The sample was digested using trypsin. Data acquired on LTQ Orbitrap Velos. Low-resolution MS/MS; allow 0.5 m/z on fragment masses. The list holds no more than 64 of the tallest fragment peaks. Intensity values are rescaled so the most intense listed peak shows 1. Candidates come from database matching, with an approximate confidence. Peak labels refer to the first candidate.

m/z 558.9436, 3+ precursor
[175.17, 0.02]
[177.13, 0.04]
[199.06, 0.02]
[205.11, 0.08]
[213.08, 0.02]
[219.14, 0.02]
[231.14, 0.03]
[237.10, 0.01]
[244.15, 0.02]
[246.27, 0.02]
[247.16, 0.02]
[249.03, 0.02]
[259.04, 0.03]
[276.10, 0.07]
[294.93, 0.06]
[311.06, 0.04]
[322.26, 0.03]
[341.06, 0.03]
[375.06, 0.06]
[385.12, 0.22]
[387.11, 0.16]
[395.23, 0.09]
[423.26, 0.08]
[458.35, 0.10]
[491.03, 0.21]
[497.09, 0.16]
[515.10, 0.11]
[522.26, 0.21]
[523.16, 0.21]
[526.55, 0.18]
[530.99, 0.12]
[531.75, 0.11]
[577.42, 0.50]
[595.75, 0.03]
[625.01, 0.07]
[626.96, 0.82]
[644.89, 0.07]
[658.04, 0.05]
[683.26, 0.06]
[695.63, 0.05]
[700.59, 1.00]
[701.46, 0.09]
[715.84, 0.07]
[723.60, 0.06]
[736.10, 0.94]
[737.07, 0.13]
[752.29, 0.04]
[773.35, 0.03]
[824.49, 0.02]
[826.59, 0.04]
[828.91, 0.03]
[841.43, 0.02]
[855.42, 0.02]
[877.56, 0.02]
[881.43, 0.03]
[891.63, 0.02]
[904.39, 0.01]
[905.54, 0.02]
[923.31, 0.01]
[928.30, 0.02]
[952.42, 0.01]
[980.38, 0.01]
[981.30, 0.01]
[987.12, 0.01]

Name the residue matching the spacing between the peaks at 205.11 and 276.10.
A residue mass of 71.04, that of alanine (A), matches the observed gap of 70.99.

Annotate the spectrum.
177.13 = a2, 205.11 = b2, 276.10 = b3, 375.06 = y3, 395.23 = a4, 423.26 = b4, 491.03 = y13+++, 522.26 = b5, 526.55 = y9++, 577.42 = y10++, 626.96 = y11++, 700.59 = y12++, 736.10 = y13++, 752.29 = b7-H2O, 905.54 = y8

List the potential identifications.
GFAFVTM(ox)SSLKDAER
P(correct): 99%
Not ruled out: none close

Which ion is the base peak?
Peak m/z 700.59 -> y12++: the last 12 residues (FVTMSSLKDAER), charge 2+.